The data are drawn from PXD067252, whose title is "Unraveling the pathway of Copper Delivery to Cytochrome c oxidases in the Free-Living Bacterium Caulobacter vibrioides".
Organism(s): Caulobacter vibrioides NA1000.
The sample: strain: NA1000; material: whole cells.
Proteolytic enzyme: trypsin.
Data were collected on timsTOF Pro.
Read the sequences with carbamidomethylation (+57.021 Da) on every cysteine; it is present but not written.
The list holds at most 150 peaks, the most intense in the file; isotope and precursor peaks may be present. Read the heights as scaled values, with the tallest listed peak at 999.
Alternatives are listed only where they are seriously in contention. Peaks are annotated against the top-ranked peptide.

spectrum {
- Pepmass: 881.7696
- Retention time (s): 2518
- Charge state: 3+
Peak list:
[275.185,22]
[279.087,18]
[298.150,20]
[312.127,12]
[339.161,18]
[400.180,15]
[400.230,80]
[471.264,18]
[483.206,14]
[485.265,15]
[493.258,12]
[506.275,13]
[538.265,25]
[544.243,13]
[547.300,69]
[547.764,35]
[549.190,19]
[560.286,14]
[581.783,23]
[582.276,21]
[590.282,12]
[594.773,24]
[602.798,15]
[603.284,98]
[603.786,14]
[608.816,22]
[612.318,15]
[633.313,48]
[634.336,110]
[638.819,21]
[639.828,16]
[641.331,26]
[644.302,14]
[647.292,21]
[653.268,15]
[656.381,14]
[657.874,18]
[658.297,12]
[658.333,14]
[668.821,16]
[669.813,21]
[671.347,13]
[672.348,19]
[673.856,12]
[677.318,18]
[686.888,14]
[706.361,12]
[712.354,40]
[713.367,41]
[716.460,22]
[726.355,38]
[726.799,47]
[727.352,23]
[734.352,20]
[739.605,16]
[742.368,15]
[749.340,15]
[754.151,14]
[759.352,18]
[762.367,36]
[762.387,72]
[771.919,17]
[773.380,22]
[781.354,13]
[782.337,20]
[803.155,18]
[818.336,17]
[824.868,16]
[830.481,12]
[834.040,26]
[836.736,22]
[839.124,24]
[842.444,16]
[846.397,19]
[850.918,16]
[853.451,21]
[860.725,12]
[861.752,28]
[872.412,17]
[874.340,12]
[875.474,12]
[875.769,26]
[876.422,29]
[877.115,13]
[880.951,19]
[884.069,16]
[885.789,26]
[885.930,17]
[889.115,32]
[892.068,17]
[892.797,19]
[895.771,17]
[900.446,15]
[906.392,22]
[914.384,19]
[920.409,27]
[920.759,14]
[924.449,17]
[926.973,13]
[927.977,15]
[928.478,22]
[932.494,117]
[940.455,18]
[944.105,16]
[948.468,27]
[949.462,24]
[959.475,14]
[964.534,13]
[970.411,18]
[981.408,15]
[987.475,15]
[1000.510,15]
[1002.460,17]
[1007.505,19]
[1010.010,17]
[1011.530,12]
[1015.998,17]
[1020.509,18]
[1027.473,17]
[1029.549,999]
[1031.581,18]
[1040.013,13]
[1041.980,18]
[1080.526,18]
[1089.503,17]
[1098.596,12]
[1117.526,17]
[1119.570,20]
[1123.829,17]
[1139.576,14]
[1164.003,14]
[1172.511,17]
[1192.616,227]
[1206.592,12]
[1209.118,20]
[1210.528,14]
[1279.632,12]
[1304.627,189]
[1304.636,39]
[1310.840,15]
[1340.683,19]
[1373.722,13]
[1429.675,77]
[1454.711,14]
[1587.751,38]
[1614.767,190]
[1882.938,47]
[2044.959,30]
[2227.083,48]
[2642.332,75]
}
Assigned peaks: 400.230 is y3; 547.300 is y4; 634.336 is y5; 762.387 is y6; 875.474 is y7; 932.494 is y8; 1029.549 is y9; 1192.616 is y10; 544.243 is b4; 948.468 is b8; 603.284 is b10^2; 1304.627 is b11; 726.355 is b12^2; 1614.767 is b13; 1011.530 is y9-H2O; 506.275 is y9-H2O^2; 594.773 is b10-NH3^2; 644.302 is b11-NH3^2; 876.422 is b15-NH3^2; 1040.013 is b18-H2O^2; 2227.083 is b19-NH3; 875.769 is prec-H2O^3; 538.265 is int. QVFY; 603.786 is b10^2 iso1
Peptide: WLEDHPAVEQVFYPGLQSFPQR
How sure: 90%
Other contenders: nothing close
Mods: none
Elemental formula: C124H175N31O34
Precursor mass error: -1.8 ppm
Intensity explained: 49%
Cleavages seen: 12 of 21
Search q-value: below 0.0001
From protein: L-methionine gamma-lyase (CCNA_03271, A0A0H3CCV9)
Position in protein: 277-298